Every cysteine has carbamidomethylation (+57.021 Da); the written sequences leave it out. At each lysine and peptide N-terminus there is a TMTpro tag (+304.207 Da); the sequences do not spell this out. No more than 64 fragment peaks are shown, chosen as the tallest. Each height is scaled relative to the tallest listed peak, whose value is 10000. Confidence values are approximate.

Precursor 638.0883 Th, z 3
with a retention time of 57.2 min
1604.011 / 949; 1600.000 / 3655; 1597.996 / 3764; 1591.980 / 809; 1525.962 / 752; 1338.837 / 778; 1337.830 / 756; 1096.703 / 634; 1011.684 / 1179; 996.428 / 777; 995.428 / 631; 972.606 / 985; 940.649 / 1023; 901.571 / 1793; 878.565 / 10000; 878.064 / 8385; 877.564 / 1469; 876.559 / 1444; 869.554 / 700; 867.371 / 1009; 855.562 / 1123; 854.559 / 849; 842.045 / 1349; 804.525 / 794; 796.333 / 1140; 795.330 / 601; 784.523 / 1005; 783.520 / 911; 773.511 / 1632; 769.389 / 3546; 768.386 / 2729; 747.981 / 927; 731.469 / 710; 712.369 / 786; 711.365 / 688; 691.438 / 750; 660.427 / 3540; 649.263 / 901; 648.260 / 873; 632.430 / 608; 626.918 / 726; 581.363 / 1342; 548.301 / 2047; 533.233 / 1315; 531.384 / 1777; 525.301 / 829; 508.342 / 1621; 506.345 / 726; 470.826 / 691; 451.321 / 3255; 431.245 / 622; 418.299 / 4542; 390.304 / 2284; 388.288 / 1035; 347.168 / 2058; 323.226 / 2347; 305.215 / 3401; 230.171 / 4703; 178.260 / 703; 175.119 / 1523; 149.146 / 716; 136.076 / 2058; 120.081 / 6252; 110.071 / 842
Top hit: LLELQAGKK [confident]
Modified residues: only the fixed ones
Formula: C69[13C]21H157N15[15N]6O22
Calculated monoisotopic mass: 1911.2339 Da
Precursor mass error: +4.8 ppm
Protein: Glucosidase 2 subunit beta (Prkcsh, O08795)
Location: 159-167
Protein's organism: Mus musculus
Residues the ladder does not order: G7-K8
Annotation:
y1	451.321
y3	940.649
y3(2+)	470.826
y4	1011.684
y4(2+)	506.345
y6(2+)	626.918
y7(2+)	691.438
y8(2+)	747.981
b1	418.299
b2	531.384
b3	660.427
b4	773.511
b5	901.571
b6	972.606
b8(2+)	731.469
a1	390.304
a3	632.430
intact tag	305.215
Probable co-eluting peptide: GGEYGFGAAFDADGDR, 3+, precursor 636.96. Ions: y1 175.119, y3 347.168, y5 533.233, b3 548.301, y6 648.260, b4 711.365, b5 768.386, y7 795.330

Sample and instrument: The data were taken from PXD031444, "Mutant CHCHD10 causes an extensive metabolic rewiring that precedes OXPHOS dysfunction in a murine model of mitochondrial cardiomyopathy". Biological source: Mus musculus. The peptides result from digestion with trypsin. Instrument: Orbitrap Fusion Lumos (fragmentation by HCD).